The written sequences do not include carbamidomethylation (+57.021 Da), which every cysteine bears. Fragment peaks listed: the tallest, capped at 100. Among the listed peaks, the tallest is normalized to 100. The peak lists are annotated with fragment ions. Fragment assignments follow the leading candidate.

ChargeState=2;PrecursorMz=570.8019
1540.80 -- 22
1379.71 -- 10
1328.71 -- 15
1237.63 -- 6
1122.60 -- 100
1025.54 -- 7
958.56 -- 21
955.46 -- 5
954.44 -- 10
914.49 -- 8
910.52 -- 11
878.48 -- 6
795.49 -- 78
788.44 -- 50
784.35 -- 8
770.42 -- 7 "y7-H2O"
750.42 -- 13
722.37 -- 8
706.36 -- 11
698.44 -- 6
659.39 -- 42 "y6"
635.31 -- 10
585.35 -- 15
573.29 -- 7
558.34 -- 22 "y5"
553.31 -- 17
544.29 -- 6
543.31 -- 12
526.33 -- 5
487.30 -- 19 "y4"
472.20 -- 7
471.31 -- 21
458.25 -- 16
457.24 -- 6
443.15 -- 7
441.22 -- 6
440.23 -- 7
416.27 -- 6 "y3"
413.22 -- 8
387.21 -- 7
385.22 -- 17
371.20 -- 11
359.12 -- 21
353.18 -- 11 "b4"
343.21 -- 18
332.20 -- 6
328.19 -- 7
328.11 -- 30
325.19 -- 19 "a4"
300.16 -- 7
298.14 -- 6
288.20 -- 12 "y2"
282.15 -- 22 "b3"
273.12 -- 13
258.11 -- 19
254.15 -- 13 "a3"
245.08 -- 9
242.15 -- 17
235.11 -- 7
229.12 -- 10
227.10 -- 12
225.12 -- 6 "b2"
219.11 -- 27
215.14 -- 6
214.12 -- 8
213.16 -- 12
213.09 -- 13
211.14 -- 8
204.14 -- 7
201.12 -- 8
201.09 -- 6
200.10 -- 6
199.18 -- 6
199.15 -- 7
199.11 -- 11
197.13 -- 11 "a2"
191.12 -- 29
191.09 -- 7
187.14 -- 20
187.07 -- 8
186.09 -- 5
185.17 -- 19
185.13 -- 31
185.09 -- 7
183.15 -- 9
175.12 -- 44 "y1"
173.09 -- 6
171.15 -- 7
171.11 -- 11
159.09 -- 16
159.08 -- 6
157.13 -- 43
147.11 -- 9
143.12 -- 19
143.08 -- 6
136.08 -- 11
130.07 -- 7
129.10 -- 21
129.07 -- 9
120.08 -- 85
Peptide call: [-17.0265]-QIGAETAAQLR
Match confidence: secure
Elemental formula: C48H81N15O17
Calculated monoisotopic mass: 1139.5935 Da
Matched intensity: 15%
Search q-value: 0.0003
Source protein: Phosphoribosylaminoimidazole-succinocarboxamide synthase (purC, A0ABY3Z2Z7)
Organism: Streptomyces rimosus
Order not fixed by the main ion series: Q1-I2

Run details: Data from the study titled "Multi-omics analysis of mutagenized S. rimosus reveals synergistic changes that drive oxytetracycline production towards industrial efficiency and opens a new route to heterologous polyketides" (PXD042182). The sample comes from Streptomyces rimosus subsp. rimosus. Sample conditions: material: cells. For digestion, trypsin was used. Note that the instrument was Q Exactive HF. Note that fragments of known charge are reported as if singly charged.